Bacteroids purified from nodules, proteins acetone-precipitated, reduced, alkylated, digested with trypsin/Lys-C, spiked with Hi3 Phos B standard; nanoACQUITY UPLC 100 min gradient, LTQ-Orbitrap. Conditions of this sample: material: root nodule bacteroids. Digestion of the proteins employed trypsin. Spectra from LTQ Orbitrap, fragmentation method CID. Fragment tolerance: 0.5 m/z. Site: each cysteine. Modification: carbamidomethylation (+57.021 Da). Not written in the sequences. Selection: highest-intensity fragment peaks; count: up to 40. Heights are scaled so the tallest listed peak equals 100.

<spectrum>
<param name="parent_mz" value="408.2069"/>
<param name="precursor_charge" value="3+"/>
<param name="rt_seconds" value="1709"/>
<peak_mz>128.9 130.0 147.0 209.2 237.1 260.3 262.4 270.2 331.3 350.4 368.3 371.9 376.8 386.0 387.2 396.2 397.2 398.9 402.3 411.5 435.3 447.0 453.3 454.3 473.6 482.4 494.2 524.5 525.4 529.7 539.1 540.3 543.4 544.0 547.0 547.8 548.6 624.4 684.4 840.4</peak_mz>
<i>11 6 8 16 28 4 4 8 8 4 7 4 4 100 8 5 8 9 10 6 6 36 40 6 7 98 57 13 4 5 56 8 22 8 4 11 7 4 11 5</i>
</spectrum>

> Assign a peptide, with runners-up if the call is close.
HVTDACHAALK
Chance of being right: 99%
Other candidates: none close

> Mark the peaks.
147.0 → y1
209.2 → a2
237.1 → b2
260.3 → y2
270.2 → y5²⁺
331.3 → y3
350.4 → y6²⁺
386.0 → y7²⁺
402.3 → y4
411.5 → b7²⁺
447.0 → b8²⁺
453.3 → b4
454.3 → b4 M+1
482.4 → b9²⁺
494.2 → y9²⁺
539.1 → b10²⁺ or y5
543.4 → y10²⁺
684.4 → b6

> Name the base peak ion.
That's y7²⁺ at m/z 386.0, in other words the last 7 residues (ACHAALK), charge 2+.

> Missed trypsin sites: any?
None were missed.